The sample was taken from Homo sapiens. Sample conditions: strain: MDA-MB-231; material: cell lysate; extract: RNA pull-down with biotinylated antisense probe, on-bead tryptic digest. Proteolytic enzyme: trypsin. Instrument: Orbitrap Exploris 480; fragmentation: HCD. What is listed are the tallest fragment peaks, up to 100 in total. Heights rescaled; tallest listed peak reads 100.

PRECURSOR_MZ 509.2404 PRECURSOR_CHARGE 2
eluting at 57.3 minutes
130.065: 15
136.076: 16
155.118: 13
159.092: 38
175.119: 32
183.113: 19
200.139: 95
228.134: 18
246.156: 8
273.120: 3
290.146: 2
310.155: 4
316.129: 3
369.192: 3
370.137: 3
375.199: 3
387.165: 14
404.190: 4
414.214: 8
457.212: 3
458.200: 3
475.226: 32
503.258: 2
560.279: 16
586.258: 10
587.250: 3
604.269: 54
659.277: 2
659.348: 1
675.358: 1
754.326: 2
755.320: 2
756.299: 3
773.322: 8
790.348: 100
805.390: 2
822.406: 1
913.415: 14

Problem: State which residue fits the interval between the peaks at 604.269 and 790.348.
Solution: The two peaks differ by 186.079; this matches tryptophan (W), residue mass 186.079.

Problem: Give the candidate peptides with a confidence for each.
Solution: NLWEANDR
P(correct): 99%

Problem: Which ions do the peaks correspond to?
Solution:
y6: 790.348
a2: 200.139
y5: 604.269
imm(W): 159.092
y1: 175.119
y4: 475.226
b2: 228.134
y3-NH3: 387.165
y5-H2O: 586.258
y6-NH3: 773.322
b3: 414.214
y3: 404.190
y4-H2O: 457.212
int(WE): 316.129
y4-NH3: 458.200
y2-NH3: 273.120
y2: 290.146